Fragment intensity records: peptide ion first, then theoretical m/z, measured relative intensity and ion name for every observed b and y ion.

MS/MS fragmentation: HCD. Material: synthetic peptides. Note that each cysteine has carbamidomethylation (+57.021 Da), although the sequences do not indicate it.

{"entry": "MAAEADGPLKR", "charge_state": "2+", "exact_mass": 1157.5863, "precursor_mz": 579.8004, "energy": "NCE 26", "ions": [[570.37,100,"y_5"],[478.76,88,"y_9²⁺"],[756.44,65,"y_7"],[956.52,53,"y_9"],[514.28,47,"y_10²⁺"],[589.23,47,"b_6"],[203.08,41,"b_2"],[685.40,41,"y_6"],[274.12,35,"b_3"],[885.48,35,"y_8"],[403.16,24,"b_4"],[175.12,18,"y_1"],[443.24,18,"y_8²⁺"],[513.35,12,"y_4"],[1027.55,12,"y_10"],[378.72,6,"y_7²⁺"],[474.20,6,"b_5"]]}

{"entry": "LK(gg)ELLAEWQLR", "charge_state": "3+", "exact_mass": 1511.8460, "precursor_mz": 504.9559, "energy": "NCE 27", "ions": [[602.34,100,"y_4"],[731.38,63,"y_5"],[711.44,51,"b_5"],[802.42,49,"y_6"],[598.36,47,"b_4"],[416.26,43,"y_3"],[782.48,39,"b_6"],[288.20,25,"y_2"],[911.52,25,"b_7"],[301.67,14,"y_4²⁺"],[175.12,13,"y_1"],[485.27,10,"b_3"],[356.22,8,"b_5²⁺"],[391.74,4,"b_6²⁺"],[401.71,4,"y_6²⁺"],[299.68,2,"b_4²⁺"],[366.20,2,"y_5²⁺"],[613.33,2,"b_9²⁺"],[700.39,2,"y_10²⁺"],[915.50,2,"y_7"]]}

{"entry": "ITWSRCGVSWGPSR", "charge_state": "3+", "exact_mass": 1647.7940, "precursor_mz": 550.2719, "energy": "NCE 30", "ions": [[717.84,100,"y_12²⁺"],[768.36,60,"y_13²⁺"],[416.23,19,"y_4"],[624.80,19,"y_11²⁺"],[689.34,15,"y_6"],[215.14,10,"b_2"],[602.30,9,"y_5"],[359.20,5,"y_3"],[175.12,3,"y_1"],[581.28,3,"y_10²⁺"],[861.40,3,"b_7"],[960.47,3,"b_8"],[1047.50,3,"b_9"],[301.66,1,"y_5²⁺"],[1005.46,1,"y_9"]]}

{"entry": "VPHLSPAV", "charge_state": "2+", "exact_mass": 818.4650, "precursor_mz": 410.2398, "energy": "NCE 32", "ions": [[118.09,100,"y_1"],[534.30,85,"b_5"],[702.39,51,"b_7"],[316.18,42,"b_6²⁺"],[334.19,31,"b_3"],[447.27,27,"b_4"],[286.18,15,"y_3"],[267.66,13,"b_5²⁺"],[189.12,10,"y_2"],[197.13,8,"b_2"],[631.36,8,"b_6"],[720.40,4,"y_7"],[351.70,2,"b_7²⁺"],[373.21,2,"y_4"]]}